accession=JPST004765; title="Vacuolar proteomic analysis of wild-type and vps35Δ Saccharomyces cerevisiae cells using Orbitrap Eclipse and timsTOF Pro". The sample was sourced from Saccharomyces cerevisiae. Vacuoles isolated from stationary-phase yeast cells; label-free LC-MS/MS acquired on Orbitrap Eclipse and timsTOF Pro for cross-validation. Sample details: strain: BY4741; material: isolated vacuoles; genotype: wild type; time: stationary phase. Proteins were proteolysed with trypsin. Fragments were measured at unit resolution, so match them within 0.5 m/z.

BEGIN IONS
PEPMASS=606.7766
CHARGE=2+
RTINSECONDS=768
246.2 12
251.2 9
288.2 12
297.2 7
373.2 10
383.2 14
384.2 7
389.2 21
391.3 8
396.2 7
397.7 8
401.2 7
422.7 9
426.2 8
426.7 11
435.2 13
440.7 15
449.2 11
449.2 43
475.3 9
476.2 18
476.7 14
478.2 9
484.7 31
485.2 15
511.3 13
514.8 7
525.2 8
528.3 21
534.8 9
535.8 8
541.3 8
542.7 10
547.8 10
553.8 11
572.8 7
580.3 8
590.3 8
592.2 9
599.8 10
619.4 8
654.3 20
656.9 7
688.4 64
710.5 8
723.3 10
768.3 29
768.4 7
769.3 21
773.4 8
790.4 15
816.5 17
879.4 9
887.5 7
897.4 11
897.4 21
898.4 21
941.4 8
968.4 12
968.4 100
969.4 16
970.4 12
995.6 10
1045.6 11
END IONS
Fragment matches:
688.4  y(6)+
396.2  b(4)+
525.2  b(5)+ +E
654.3  b(6)+ +E
768.3  b(7)+ +N
897.4  b(8)+ +E
449.2  b(8)++
968.4  b(9)+ +A
484.7  b(9)++
879.4  b(8)-H2O+
969.4  b(9)+ M+1
Possible identities:
* NHSGEENEALL, 99%
PTMs: none
Chemical formula: C49H77N15O21
Calculated monoisotopic mass: 1211.5418 Da
Explained intensity: 38%
Cleavages seen: 6 of 10
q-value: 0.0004
Specificity: one end was not made by the enzyme